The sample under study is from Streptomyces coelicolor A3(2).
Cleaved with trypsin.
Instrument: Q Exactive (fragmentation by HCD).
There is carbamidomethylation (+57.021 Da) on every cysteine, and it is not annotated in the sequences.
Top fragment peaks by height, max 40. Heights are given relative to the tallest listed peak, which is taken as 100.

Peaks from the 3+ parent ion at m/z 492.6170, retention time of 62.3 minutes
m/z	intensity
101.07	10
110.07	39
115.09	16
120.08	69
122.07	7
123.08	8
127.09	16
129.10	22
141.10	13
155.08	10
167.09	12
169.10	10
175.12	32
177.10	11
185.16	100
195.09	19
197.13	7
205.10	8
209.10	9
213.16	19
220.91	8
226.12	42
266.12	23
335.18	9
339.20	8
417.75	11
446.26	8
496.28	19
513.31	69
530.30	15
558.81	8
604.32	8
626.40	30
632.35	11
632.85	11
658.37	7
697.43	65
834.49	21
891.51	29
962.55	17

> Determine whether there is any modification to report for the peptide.
No reportable modification.

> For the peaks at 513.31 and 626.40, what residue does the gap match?
Peak-to-peak difference 113.09; matches leucine or isoleucine (L/I), residue mass 113.08.

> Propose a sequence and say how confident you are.
VIFGPAGHALPQLR
Conf.: 99%

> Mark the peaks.
y1 = 175.12 | y4 = 513.31 | y5 = 626.40 | y6 = 697.43 | y7 = 834.49 | y7²⁺ = 417.75 | y8 = 891.51 | y8²⁺ = 446.26 | y9 = 962.55 | y10²⁺ = 530.30 | y11²⁺ = 558.81 | y12²⁺ = 632.35 | b2 = 213.16 | b5-H2O = 496.28 | a2 = 185.16 | int. GP-CO = 127.09 | int. PA-CO = 141.10 | int. GP = 155.08 | int. GH-CO = 167.09 | int. PA = 169.10 | int. FG-CO = 177.10 | int. GH = 195.09 | int. FG = 205.10 | int. HA = 209.10 | int. PQ = 226.12 | int. AGH = 266.12 | int. LPQ = 339.20 | Imm-Q = 101.07 | Imm-H = 110.07 | Imm-F = 120.08 | y12²⁺ M+1 = 632.85

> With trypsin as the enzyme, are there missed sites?
No, none.